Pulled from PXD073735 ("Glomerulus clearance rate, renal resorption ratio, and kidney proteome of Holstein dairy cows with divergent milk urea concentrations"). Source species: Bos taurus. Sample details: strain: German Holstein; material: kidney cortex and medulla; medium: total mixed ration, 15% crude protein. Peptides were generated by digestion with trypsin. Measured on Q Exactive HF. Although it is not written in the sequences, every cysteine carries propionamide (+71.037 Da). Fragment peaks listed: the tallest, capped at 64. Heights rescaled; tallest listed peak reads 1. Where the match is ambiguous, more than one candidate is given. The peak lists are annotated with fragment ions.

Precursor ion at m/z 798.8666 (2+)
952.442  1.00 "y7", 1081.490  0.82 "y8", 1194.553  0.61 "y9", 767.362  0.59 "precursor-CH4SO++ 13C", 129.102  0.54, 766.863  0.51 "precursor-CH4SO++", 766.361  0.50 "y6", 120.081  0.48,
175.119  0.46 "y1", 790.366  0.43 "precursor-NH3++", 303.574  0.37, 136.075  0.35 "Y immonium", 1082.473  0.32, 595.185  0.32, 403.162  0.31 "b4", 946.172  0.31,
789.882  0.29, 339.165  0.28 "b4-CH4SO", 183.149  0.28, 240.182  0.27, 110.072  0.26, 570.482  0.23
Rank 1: PGTM[Oxidation]IEWGNYWAR
ID confidence: 75%
Next best: P[Oxidation]GTMIEWGNYWAR, 10%
The fragments leave the site open.
Protein match: Glioblastoma amplified sequence (NIPSNAP2, Q3SWX4)
Organism: Bos taurus
Precursor neutral mass: 1595.719 Da